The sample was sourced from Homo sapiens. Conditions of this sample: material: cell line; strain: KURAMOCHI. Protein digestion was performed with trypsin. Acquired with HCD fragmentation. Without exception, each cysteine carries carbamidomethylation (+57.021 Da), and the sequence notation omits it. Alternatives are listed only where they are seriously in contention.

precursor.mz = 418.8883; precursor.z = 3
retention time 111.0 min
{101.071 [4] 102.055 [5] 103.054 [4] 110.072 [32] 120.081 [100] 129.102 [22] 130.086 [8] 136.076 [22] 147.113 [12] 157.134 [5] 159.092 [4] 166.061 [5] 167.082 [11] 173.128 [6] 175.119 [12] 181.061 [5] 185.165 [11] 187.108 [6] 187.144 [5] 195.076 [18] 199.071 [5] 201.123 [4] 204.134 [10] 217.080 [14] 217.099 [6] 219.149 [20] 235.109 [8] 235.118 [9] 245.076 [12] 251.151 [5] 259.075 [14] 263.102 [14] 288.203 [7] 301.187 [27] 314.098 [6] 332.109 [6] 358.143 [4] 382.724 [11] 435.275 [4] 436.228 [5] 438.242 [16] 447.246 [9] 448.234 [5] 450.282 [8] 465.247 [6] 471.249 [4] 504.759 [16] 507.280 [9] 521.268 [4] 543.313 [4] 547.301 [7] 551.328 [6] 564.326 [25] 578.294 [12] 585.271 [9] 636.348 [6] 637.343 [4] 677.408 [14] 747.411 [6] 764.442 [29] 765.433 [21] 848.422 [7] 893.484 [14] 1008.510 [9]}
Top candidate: VFDESLNFRK - 99%
PTMs: none
Elemental formula: C57H87N15O17
Monoisotopic mass: 1253.6404 Da
Intensity explained: 57%
Source protein: Centrosomal protein of 170 kDa (CEP170, Q5SW79)
Residues: 1358-1367
Measured neutral mass: 1253.643 Da
Ions assigned: 102.055 immonium E, 120.081 immonium F, 129.102 y1-H2O, 130.086 y1-NH3, 147.113 y1, 173.128 internal SL-CO, 199.071 internal ES-H2O, 201.123 internal SL, 217.080 internal ES, 219.149 a2, 235.109 internal FD-CO, 245.076 internal DE, 263.102 internal FD, 314.098 internal DES-H2O, 332.109 internal DES, 382.724 y6++, 438.242 y7-H2O++, 447.246 y7++, 450.282 y3, 504.759 y8++, 547.301 y4-NH3, 564.326 y4, 578.294 y9++, 677.408 y5, 747.411 y6-NH3, 764.442 y6, 893.484 y7, 1008.510 y8